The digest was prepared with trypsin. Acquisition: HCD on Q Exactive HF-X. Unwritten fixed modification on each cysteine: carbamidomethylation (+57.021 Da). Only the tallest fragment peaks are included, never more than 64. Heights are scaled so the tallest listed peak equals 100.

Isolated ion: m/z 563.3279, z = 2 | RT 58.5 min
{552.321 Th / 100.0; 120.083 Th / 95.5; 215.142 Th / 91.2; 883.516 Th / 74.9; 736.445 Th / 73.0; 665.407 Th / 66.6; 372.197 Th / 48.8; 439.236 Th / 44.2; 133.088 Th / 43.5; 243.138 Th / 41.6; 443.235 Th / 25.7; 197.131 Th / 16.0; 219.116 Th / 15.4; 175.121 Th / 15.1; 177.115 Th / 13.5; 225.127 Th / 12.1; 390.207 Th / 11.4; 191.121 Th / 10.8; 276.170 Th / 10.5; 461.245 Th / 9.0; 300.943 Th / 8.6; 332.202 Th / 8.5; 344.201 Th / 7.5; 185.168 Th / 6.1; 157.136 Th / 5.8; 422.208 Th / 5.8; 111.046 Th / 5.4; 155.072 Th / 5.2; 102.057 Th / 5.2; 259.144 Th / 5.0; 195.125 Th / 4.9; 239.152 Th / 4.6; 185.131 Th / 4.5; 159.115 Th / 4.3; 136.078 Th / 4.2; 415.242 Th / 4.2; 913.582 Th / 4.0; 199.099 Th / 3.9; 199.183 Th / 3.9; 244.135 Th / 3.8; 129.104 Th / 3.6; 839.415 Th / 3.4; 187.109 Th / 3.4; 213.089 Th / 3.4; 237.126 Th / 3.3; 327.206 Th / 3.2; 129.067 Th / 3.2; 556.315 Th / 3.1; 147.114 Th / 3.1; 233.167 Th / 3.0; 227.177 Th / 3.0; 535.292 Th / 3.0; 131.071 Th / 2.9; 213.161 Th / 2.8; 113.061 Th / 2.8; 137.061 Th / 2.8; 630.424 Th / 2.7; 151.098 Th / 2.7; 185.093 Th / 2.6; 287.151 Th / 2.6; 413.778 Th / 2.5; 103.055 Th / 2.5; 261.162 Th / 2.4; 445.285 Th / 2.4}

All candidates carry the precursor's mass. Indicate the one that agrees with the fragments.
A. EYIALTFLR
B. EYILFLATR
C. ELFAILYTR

(C)

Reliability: firm, 99%
Marked peaks:
102.057	a1
120.083	immonium F
136.078	immonium Y
157.136	AI-CO internal
175.121	y1
185.131	AI internal
191.121	FA-CO internal
199.183	IL-CO internal
215.142	a2
219.116	FA internal
225.127	b2-H2O
227.177	IL internal
233.167	LF-CO internal
243.138	b2
259.144	y2-NH3
261.162	LF internal
276.170	y2
332.202	LFA internal
372.197	b3-H2O
390.207	b3
422.208	y3-NH3
439.236	y3
443.235	b4-H2O
445.285	LFAI internal
461.245	b4
535.292	y4-NH3
552.321	y4
556.315	b5-H2O
665.407	y5
736.445	y6
883.516	y7